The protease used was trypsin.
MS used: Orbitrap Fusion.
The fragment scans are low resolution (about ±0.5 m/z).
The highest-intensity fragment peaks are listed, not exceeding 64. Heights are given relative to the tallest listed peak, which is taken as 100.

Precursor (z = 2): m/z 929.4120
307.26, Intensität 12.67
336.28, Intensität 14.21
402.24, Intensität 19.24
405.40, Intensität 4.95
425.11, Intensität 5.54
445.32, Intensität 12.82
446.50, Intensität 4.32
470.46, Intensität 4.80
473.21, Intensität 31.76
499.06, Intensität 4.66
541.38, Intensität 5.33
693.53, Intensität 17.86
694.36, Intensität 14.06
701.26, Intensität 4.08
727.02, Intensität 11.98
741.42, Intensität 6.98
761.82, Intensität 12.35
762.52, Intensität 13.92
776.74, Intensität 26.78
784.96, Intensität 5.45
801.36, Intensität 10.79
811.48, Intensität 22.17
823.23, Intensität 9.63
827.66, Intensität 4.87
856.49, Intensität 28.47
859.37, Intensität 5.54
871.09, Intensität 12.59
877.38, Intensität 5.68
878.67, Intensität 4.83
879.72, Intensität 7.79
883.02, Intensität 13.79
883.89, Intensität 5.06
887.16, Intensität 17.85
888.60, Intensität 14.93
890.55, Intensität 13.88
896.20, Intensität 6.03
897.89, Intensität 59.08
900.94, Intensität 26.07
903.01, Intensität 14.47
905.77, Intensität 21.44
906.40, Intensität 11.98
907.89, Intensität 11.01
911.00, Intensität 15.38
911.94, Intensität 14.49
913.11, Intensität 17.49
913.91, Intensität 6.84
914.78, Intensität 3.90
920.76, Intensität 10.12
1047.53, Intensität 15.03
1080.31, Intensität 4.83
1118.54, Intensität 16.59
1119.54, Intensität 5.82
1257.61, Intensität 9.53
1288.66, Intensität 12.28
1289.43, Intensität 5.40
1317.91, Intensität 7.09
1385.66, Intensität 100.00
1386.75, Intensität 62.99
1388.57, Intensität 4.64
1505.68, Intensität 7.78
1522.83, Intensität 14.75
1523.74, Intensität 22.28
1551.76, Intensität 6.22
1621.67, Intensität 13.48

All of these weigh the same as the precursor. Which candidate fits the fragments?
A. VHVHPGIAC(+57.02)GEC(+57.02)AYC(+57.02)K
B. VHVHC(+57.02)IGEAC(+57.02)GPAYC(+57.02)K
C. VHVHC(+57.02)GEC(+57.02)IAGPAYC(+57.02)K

Choose A, VHVHPGIAC(+57.02)GEC(+57.02)AYC(+57.02)K. Ion matches (b and y): 23 for A, 18 for B and 18 for C.

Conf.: secure
Labelled peaks:
y2: 307.26
b3: 336.28
a4: 445.32
y3: 470.46
b4: 473.21
y4: 541.38
y12++: 693.53
y5: 701.26
y13++: 761.82
b8 or y14++: 811.48
b15++: 856.49
y15-H2O++: 871.09
precursor-H2O++: 920.76
y8: 1047.53
y9: 1118.54
y9 iso1: 1119.54
y11: 1288.66
y12: 1385.66
y12 iso1: 1386.75
b13: 1388.57
y13-NH3: 1505.68
y13: 1522.83
a14: 1523.74
b14: 1551.76
y14: 1621.67